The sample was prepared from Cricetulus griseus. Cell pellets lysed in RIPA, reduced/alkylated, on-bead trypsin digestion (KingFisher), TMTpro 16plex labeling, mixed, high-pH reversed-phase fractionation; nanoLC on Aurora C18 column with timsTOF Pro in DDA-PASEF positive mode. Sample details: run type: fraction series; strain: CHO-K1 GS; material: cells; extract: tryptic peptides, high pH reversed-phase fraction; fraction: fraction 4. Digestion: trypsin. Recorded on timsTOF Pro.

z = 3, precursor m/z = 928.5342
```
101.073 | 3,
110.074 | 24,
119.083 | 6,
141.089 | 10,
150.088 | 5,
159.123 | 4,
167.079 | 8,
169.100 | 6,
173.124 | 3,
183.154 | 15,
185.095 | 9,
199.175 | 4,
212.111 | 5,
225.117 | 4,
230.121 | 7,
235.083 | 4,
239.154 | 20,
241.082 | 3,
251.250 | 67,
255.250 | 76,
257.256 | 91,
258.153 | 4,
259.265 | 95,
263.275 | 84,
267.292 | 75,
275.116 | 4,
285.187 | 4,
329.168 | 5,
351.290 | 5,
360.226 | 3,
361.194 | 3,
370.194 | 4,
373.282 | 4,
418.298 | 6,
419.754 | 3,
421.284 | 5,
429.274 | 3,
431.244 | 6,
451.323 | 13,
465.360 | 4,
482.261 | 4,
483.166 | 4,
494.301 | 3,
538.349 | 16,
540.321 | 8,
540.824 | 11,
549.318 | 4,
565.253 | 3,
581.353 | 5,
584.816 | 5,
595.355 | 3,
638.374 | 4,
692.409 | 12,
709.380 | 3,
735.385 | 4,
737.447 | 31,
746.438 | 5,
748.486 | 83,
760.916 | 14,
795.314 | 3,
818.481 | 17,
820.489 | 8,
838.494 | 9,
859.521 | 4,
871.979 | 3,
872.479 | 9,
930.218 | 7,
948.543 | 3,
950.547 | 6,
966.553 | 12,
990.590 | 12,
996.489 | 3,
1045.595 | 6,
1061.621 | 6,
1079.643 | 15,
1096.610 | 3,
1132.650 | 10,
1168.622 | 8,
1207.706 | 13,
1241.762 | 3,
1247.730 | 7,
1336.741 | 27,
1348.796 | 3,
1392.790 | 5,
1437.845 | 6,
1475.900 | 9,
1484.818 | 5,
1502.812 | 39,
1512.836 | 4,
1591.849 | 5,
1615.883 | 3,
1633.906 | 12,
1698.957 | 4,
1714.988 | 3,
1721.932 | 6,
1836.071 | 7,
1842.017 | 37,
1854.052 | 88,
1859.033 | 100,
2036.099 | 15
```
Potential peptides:
1. [+304.2071]-AFTITQLQETTLAANQPLSK[+304.2071] | very high
Modified residues: a TMTpro tag on the N-terminus and a TMTpro tag on K20
Elemental formula: C112[13C]14H209N27[15N]4O38
Monoisotopic mass: 2782.5726 Da
Mass error: +2.9 ppm
Explained intensity: 20%
Backbone bonds with an ion: 12 of 19
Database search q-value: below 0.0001
Neutral mass: 2782.581 Da
Order not shown by the fragments: A1-I4, T10-L12, N15-Q16, P17-L18
Peak labels:
- 451.32: y1
- 538.35: y2
- 737.45: b4
- 748.49: y4
- 820.49: b5-H2O
- 838.49: b5
- 859.52: y5-NH3
- 948.54: b6-H2O
- 966.55: b6
- 990.59: y6
- 1061.62: y7
- 1079.64: b7
- 1132.65: y8
- 1207.71: b8
- 1336.74: b9
- 1633.91: b12-H2O
- 2036.10: b16